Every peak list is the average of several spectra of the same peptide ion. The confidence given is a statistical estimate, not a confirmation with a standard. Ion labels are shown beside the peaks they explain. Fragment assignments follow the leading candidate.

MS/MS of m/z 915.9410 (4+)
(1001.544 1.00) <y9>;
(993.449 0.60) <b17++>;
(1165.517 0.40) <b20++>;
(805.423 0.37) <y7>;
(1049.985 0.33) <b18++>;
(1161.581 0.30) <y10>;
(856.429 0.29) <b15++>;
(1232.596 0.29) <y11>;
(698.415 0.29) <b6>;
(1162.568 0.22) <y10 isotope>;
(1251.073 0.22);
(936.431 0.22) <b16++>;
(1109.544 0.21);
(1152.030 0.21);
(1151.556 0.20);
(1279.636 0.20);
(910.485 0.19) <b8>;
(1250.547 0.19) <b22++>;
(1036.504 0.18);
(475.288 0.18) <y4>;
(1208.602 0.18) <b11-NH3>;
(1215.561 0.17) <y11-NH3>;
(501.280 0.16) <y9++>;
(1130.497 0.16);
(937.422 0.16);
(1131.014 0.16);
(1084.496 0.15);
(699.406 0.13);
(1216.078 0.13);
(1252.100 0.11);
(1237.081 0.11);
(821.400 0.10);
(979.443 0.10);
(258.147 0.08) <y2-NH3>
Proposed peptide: IVLTRDPDGEERC(cam)VAC(cam)NLC(cam)AVAC(cam)PVGC(cam)ISLQK
Confidence: fairly high, 90%
Other contenders: none
Protein match: NADH-quinone oxidoreductase subunit I (nuoI, P0AFD6)
Residues: 48-79
Protein's organism: Escherichia coli
Order not fixed by the main ion series: I1-D6, P7-D8, G9-A15, C19-A20, P24-V25, G26-I28, S29-K32

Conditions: Derived from Escherichia coli. The fragments were produced by HCD.